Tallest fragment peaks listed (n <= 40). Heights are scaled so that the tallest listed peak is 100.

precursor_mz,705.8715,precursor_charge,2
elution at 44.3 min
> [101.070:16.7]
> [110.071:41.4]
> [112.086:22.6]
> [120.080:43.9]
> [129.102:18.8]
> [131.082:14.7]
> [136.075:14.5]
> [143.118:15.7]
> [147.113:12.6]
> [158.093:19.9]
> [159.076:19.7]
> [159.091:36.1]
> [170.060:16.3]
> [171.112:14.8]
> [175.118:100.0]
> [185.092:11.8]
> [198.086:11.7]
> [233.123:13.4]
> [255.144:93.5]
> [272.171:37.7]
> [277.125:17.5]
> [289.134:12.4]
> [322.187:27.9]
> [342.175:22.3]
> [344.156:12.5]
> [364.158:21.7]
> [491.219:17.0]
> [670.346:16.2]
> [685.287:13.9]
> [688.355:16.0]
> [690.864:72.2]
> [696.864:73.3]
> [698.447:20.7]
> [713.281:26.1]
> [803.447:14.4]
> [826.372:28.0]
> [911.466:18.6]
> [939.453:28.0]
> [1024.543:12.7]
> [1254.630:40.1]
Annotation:
y(1) +R	175.118
y(2) +P	272.171
y(6)	698.447
y(12)(2+)	670.346
b(2) +AS	159.076
b(4) +GQ	344.156
b(7) +AFE[+21.9819]	713.281
b(8) +L	826.372
b(9) +I	939.453
y(1)-NH3	158.093
y(2)-NH3	255.144
y(3)-NH3	342.175
b(3)-H2O	198.086
a(2)	131.082
a(7)	685.287
prec-H2O(2+)	696.864
int. SP	185.092
Q immonium	101.070
R-NH3 immonium	112.086
F immonium	120.080
Call: ASGQAFELILSPR, carrying a sodium ion in place of a proton (+21.982 Da) at an undetermined site
ID confidence: 90%
Runners-up: none found
Protein: Stathmin (STMN1, P16949)
Precursor neutral mass: 1409.728 Da

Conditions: The sample was sourced from Homo sapiens. Peptides were generated by digestion with trypsin. Fragmentation: HCD; instrument: LTQ Orbitrap Velos.